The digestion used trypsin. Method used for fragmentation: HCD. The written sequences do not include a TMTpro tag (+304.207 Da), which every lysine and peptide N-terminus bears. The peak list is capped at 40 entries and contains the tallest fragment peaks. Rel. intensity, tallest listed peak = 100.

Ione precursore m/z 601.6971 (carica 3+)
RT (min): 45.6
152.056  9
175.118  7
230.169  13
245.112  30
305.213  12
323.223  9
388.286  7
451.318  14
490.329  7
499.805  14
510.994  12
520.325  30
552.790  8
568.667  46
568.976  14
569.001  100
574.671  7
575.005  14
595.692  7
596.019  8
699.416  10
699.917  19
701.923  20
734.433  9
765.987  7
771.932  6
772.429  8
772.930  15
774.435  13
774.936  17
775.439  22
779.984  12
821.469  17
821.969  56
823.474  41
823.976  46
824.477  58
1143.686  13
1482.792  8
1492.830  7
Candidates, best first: {"ARPVAAQAGKPE": 0.35}
Precursor neutral mass: 1802.069 Da
Marked peaks: y2 +PE = 245.112 | y4 +GK = 734.433 | b7^2 = 499.805 | b10^2 +AGK = 779.984 | precursor-H2O^3 = 595.692 | precursor-NH3^3 = 596.019 | cleaved tag = 305.213